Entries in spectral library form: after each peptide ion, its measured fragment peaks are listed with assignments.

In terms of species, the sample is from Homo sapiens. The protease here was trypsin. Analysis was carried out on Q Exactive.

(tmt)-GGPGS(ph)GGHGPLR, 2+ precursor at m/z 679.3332
110.071[21] = immonium H
112.050[28]
112.087[7] = immonium R-NH3
115.086[4]
136.062[11]
152.056[19]
155.081[3] = internal GP
158.092[3] = y1-NH3
173.149[7]
175.119[23] = y1
183.149[4]
186.153[3]
188.159[3]
230.170[32] = whole tag
248.180[3]
273.212[4]
287.191[8] = b1
301.207[8]
306.048[4]
316.218[5] = a2
317.202[3]
344.213[10] = b2
368.229[4] = y3-NH3
395.711[10]
409.708[7] = b8-H3PO4^2
425.251[7] = y4-NH3
438.221[8] = b9-H3PO4^2
442.277[8] = y4
447.226[4]
467.283[3]
490.235[5]
529.291[5]
543.289[4] = b11-H3PO4^2
562.310[3] = y5-NH3
567.308[5] = b5-H3PO4
579.335[3] = y5
585.271[4]
591.322[3]
600.330[4]
612.825[3]
615.337[4]
621.336[11]
624.328[3] = b6-H3PO4
630.343[100] = precursor-H3PO4^2
639.348[46]
681.351[11] = b7-H3PO4
693.379[8] = y7
699.362[4]
743.348[3]
775.376[3]
790.411[9]
818.410[5] = b8-H3PO4
875.437[5] = b9-H3PO4
916.474[5] = y10-H3PO4
973.499[3] = y11-H3PO4
1030.521[9]
1070.519[3]
1087.541[7]
1101.551[9]
1102.551[11]
1104.564[11]
1105.561[29]
1120.573[3]
1123.569[7]
Reliability: near certain

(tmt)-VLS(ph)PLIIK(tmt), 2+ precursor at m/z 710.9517
120.080[5]
167.081[7]
173.149[9]
176.159[5]
181.097[3]
183.149[5] = internal PL-CO
186.153[6]
188.159[4]
195.076[6]
211.144[9] = internal PL
230.170[100] = whole tag
280.165[8]
290.705[2]
301.243[36] = a1
301.260[2]
308.160[4]
324.228[4] = internal PLI
328.255[2]
329.238[48] = b1
335.241[2]
376.275[46] = y1
393.249[3]
414.326[3] = a2
442.322[18] = b2
462.222[4]
463.226[4]
478.337[3]
489.359[40] = y2
506.333[4]
511.343[46] = b3-H3PO4
529.354[14]
575.306[3]
580.401[2]
586.412[7]
602.443[16] = y3
608.394[8] = b4-H3PO4
619.417[3]
661.961[41] = precursor-H3PO4^2
670.966[29]
683.463[3]
693.484[5]
715.528[4] = y4
721.478[14] = b5-H3PO4
739.490[5]
750.377[3]
806.570[4]
812.578[26] = y5
834.564[11] = b6-H3PO4
852.575[5]
881.599[6] = y6-H3PO4
899.613[5]
909.593[6]
947.651[5] = b7-H3PO4
965.656[2]
994.683[11] = y7-H3PO4
1004.669[2]
1012.696[5]
1093.754[3]
1164.788[3]
1165.784[8]
1167.802[5]
1168.795[15]
1183.799[3]
1186.806[5]
Reliability: near certain